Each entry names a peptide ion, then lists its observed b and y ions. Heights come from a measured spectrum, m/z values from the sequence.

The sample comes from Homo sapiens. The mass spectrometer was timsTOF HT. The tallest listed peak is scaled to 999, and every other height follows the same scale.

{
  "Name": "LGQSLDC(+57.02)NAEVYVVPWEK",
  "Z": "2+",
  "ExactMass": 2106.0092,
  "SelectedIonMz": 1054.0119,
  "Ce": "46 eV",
  "ions": [[559.287, 999, "y4"], [658.356, 249, "y5"], [757.424, 237, "y6"], [499.287, 170, "b5"], [920.488, 151, "y7"], [1088.468, 138, "b10"], [1219.636, 120, "y10"], [959.425, 104, "b9"], [299.171, 99, "b3"], [1019.556, 98, "y8"], [1548.736, 93, "b14"], [1608.736, 87, "y13"], [386.203, 83, "b4"], [774.345, 82, "b7"], [888.388, 80, "b8"], [614.314, 77, "b6"], [1148.599, 77, "y9"], [462.235, 74, "y3"], [1449.668, 72, "b13"], [1493.709, 67, "y12"], [1350.599, 64, "b12"], [1187.536, 63, "b11"], [1333.679, 56, "y11"]]
}

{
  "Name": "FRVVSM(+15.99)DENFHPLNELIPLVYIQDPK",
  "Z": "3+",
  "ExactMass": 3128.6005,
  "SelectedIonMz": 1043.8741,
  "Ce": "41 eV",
  "ions": [[689.814, 999, "b11++"], [1018.564, 561, "y17++"], [1197.621, 487, "y20++"], [1185.688, 437, "y10"], [1072.604, 418, "y9"], [1443.728, 412, "b24++"], [916.425, 353, "b15++"], [1378.621, 348, "b11"], [794.882, 333, "b13++"], [1322.186, 323, "b22++"], [244.166, 303, "y2"], [1140.107, 298, "y19++"], [1241.562, 278, "b10"], [359.193, 273, "y3"], [589.346, 268, "b5"], [763.398, 263, "y6"], [945.030, 253, "y16++"], [972.967, 249, "b16++"], [487.251, 239, "y4"], [851.408, 239, "b7"], [1314.654, 239, "y22++"], [975.551, 234, "y8"], [1298.772, 224, "y11"], [1386.215, 209, "b23++"], [1078.036, 204, "b18++"], [1184.112, 199, "b20++"], [502.314, 189, "b4"], [1029.509, 184, "b17++"], [1094.494, 164, "b9"], [736.381, 134, "b6"], [1075.586, 124, "y18++"]]
}

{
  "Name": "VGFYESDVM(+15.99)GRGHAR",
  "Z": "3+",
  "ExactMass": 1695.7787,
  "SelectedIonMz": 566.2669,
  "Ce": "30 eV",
  "ions": [[697.318, 999, "y12++"], [615.786, 863, "y11++"], [799.362, 620, "y14++"], [551.265, 530, "y10++"], [450.235, 469, "y8++"], [761.841, 371, "b14++"], [800.394, 333, "y7"], [770.852, 295, "y13++"], [440.236, 288, "y4"], [653.359, 272, "y6"]]
}